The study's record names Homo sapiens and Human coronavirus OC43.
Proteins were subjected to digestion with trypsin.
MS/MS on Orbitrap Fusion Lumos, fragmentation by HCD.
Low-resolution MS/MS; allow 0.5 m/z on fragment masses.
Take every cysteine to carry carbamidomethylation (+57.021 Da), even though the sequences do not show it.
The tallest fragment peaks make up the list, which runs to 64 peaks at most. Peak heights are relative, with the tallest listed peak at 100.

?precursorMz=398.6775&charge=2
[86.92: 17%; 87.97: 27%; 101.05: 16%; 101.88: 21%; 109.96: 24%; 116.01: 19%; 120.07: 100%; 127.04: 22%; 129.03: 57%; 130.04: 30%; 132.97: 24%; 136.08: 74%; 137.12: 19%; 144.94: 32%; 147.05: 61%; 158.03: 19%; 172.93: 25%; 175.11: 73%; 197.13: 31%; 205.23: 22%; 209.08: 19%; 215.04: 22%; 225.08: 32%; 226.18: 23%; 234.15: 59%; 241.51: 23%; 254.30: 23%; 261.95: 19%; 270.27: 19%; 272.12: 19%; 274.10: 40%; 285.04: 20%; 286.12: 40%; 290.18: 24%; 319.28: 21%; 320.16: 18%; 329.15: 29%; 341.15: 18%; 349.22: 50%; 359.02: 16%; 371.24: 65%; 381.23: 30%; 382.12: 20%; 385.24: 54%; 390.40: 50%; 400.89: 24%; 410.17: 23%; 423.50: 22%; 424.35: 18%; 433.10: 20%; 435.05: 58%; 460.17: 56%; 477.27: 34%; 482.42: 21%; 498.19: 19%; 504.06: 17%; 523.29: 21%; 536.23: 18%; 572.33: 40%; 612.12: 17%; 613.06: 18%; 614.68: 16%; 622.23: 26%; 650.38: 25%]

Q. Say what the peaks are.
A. 147.05 y1 +K, 234.15 y2 +S, 349.22 y3 +D, 477.27 y4 +Q, 341.15 y6^2+ +GF, 320.16 b3 +DGF, 129.03 y1-18, 120.07 Imm-F

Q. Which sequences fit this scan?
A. DGFQDSK (99%)

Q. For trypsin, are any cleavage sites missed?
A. None were missed.